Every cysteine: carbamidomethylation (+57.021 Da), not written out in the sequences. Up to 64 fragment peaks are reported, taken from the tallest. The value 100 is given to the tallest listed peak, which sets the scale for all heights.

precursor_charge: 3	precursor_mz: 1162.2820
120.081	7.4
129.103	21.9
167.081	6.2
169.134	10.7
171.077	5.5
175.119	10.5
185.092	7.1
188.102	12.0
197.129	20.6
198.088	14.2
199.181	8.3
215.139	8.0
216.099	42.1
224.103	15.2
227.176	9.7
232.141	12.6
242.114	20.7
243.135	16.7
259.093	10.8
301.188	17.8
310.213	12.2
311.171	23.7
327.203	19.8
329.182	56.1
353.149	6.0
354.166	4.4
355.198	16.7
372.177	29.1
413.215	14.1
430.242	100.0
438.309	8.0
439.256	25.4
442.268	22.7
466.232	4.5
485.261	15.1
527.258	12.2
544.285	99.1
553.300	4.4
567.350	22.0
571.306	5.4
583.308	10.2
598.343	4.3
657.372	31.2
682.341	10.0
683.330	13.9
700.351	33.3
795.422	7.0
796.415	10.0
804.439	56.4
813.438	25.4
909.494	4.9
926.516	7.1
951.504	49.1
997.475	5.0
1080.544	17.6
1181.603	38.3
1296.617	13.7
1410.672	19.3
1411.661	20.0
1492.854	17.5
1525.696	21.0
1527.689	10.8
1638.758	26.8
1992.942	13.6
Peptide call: NTLIEEIIKPVLEPSGLLDNDTEFFINPTGR
Reliability: near certain
Runners-up: n/a
Mods: none
Mass error: +3.0 ppm
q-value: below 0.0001
Source protein: S-adenosylmethionine synthase (metK, A0A0B7GQP7)
Neutral mass: 3483.824 Da
Order not shown by the fragments: N1-T2, K9-E13, P14-L17, P28-T29
Explained peaks: y4 at 430.242 | y5 at 544.285 | y7 at 804.439 | b3 at 329.182 | y8 at 951.504 | b2 at 216.099 | y10 at 1181.603 | b6 at 700.351 | y6 at 657.372 | int. IEE at 372.177 | y14 at 1638.758 | b7 at 813.438 | int. PVLE at 439.256 | b3-H2O at 311.171 | b4 at 442.268 | y13 at 1525.696 | int. PSG at 242.114 | int. PV at 197.129 | y12 at 1410.672 | a3 at 301.188 | y9 at 1080.544 | b13 at 1492.854 | int. IE at 243.135 | int. PSGL at 355.198 | int. PSG-H2O at 224.103 | int. LIEE at 485.261 | b2-H2O at 198.088 | y4-NH3 at 413.215 | b6-NH3 at 683.330 | y11 at 1296.617 | y18 at 1992.942 | y2 at 232.141 | y5-NH3 at 527.258 | int. PVL at 310.213 | a2 at 188.102 | int. EE at 259.093 | int. PV-CO at 169.134 | y1 at 175.119 | int. PSGLLD at 583.308 | b6-H2O at 682.341 | b7-NH3 at 796.415 | int. LI at 227.176 | int. LI-CO at 199.181 | int. IKPV at 438.309 | int. TL at 215.139 | Imm-F at 120.081 | int. PS at 185.092 | b8 at 926.516 | b7-H2O at 795.422 | int. PS-H2O at 167.081 | b5 at 571.306 | b8-NH3 at 909.494 | int. IEE-H2O at 354.166 | b5-H2O at 553.300

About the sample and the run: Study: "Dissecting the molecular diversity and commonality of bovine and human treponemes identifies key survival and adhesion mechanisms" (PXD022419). Conditions of this sample: material: cell pellet. Proteins were cut into peptides with trypsin. Data were collected on Q Exactive.